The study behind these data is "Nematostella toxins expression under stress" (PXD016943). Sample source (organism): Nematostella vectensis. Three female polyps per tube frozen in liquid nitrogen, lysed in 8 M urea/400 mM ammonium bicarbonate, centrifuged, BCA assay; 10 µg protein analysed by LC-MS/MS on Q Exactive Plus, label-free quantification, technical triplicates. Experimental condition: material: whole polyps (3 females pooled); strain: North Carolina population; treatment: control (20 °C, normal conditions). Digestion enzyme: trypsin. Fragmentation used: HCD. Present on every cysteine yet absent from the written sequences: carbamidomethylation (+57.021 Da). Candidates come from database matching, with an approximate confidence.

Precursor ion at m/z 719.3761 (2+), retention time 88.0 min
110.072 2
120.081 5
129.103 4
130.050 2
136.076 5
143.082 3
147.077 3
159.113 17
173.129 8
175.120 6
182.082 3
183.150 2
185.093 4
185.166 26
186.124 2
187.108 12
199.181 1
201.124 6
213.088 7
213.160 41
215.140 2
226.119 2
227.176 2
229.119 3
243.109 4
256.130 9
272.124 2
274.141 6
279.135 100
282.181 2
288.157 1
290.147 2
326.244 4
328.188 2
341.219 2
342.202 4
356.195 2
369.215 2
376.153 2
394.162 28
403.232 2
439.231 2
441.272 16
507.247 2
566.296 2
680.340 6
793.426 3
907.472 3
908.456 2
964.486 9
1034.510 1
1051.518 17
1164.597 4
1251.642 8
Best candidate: SVSLSGNINYLDR
Est. probability: 0.99
Modifications: none | Monoisotopic mass: 1436.7260 Da | Precursor error: +8.1 ppm | Bonds covered: 11 of 12 | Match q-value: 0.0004
Identified fragments:
110.072 2 none
120.081 5 none
129.103 4 none
130.050 2 none
136.076 5 Imm-Y
143.082 3 none
147.077 3 none
159.113 17 a2
173.129 8 none
175.120 6 y1
182.082 3 none
183.150 2 none
185.093 4 none
185.166 26 none
186.124 2 none
187.108 12 b2
199.181 1 none
201.124 6 none
213.088 7 none
213.160 41 none
215.140 2 none
226.119 2 none
227.176 2 none
229.119 3 none
243.109 4 none
256.130 9 b3-H2O
272.124 2 none
274.141 6 b3
279.135 100 none
282.181 2 none
288.157 1 internal SLS
290.147 2 y2
326.244 4 none
328.188 2 none
341.219 2 none
342.202 4 none
356.195 2 none
369.215 2 b4-H2O
376.153 2 none
394.162 28 none
403.232 2 y3
439.231 2 none
441.272 16 none
507.247 2 none
566.296 2 y4
680.340 6 y5
793.426 3 y6
907.472 3 y7
908.456 2 none
964.486 9 y8
1034.510 1 none
1051.518 17 y9
1164.597 4 y10
1251.642 8 y11